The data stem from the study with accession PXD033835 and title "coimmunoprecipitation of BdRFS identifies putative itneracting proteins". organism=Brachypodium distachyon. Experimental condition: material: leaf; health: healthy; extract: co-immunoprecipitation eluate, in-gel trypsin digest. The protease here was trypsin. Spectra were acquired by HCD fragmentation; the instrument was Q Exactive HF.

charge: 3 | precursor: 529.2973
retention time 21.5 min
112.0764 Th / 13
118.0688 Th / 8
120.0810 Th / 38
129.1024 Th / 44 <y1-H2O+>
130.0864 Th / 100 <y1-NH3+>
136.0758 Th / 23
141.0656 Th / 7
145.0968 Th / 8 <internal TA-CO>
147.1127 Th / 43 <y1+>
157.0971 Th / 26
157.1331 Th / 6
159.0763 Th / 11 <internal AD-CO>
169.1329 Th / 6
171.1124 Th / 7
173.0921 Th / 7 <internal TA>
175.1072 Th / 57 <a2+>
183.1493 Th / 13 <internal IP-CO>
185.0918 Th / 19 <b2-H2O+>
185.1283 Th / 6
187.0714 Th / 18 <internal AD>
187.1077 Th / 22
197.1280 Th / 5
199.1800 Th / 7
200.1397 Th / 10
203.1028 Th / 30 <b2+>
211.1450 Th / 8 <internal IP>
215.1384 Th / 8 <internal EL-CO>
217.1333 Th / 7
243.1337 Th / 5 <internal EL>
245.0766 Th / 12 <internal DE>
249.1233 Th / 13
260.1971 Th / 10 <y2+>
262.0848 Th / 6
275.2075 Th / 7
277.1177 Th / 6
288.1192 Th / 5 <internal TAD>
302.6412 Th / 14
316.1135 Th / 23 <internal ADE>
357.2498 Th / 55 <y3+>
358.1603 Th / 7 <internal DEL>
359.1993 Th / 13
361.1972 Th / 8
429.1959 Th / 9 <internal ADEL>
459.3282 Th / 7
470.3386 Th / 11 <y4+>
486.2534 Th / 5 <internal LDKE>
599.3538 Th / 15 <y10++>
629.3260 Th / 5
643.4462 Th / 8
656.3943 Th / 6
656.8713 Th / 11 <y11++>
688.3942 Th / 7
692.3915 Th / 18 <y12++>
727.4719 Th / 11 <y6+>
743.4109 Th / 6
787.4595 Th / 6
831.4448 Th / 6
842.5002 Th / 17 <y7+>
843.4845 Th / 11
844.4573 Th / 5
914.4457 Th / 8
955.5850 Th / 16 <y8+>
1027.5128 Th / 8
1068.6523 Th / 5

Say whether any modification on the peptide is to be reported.
No, nothing to report.

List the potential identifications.
TTADELLDKEIPLK
Reliability: confident
Alternatives: nothing close